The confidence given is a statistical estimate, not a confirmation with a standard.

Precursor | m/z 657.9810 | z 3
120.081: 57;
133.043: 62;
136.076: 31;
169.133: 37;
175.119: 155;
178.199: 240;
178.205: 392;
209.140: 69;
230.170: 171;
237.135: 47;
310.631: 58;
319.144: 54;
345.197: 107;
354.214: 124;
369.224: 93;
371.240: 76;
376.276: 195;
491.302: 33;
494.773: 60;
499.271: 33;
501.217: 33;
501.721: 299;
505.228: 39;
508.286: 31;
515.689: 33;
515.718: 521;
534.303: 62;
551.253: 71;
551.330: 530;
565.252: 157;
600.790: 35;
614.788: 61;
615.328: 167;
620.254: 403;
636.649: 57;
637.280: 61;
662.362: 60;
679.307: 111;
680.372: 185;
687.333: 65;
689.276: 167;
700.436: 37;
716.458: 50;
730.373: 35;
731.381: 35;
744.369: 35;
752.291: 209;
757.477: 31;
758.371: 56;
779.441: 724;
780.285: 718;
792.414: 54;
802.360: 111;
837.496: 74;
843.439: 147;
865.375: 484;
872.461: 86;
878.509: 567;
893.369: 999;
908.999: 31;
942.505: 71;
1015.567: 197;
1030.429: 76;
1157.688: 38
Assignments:
175.119 → y1 +R
371.240 → y3 +PV
615.328 → y5 +PM[Oxidation]
744.369 → y6 +E
843.439 → y7 +V
942.505 → y8 +V
345.197 → b1 +[TMT6plex]-D
505.228 → b2 +C[Carbamidomethyl]
620.254 → b3 +D
780.285 → b4 +C[Carbamidomethyl]
893.369 → b5 +L
1030.429 → b6 +H
515.718 → b6²⁺
565.252 → b7²⁺ +V
614.788 → b8²⁺ +V
679.307 → b9²⁺ +E
354.214 → y3-NH3
551.330 → y5-CH4SO
680.372 → y6-CH4SO
779.441 → y7-CH4SO
878.509 → y8-CH4SO
1015.567 → y9-CH4SO
752.291 → a4
865.375 → a5
636.649 → precursor-CH4SO³⁺
133.043 → immonium C(cam)
230.170 → whole tag
ID: [TMT6plex]-DC[Carbamidomethyl]DC[Carbamidomethyl]LHVVEPM[Oxidation]PVR
Probability correct: 0.99
Next best: none
Modified residues: a TMT 6/10/11-plex tag on the N-terminus, carbamidomethylation on C2, carbamidomethylation on C4 and oxidation on M11; Elemental formula: C79[13C]4H135N22[15N]O26S3; Monoisotopic mass: 1970.9215 Da; Bond coverage: 11 of 13; Protein match: Transmembrane protein 9B (Tmem9b, Q9JJR8); Species: Mus musculus; Measured neutral mass: 1970.921 Da

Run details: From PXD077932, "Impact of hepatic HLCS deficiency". Biological source: Mus musculus. Liver lysed in 8 M urea/TEAB, digested with LysC and trypsin, TMT 10-plex labelled, basic pH reverse-phase fractionation into 24 fractions, each run 2 h on Easy nLC 1200 with Orbitrap Fusion Lumos, HCD MS2. Experimental condition: run type: fraction series; material: liver; genotype: Hlcs floxed; time: 24 h fasted; tmt mix: eGFP-injected control and iCre-injected Hlcs liver knockout; fraction: 8. The protein sample was treated with trypsin for digestion. Instrument = Orbitrap Fusion Lumos; fragmentation = HCD.